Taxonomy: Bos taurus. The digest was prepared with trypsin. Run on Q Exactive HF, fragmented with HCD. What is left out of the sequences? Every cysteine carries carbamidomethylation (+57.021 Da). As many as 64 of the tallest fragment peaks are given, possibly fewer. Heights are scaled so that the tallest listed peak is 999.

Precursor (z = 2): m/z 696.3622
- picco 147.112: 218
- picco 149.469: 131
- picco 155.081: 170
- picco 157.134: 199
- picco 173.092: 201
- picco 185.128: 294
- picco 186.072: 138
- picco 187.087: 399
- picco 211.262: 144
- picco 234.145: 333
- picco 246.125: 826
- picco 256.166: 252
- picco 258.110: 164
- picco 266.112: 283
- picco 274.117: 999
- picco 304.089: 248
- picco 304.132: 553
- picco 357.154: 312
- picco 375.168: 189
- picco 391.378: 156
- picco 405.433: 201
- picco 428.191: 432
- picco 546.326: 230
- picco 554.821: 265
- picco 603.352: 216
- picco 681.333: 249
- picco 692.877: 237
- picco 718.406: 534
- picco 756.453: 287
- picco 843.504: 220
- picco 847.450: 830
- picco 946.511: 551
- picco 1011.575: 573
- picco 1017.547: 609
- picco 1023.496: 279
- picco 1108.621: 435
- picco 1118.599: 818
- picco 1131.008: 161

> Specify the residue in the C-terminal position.
Lysine (K)

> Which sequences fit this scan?
SWTAVETAAQISK
Probability: 0.99
Alternatives: none in contention

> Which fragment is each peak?
b2 (274.117); y8 (847.450); a2 (246.125); y11 (1118.599); y10 (1017.547); y9 (946.511); y7 (718.406); b4-H2O (428.191); y2 (234.145); b3-H2O (357.154); y5 (546.326); y1 (147.112); int. TA (173.092); b3 (375.168); int. TA-H2O (155.081)

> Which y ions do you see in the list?
y1, y2, y5, y7, y8, y9, y10 and y11.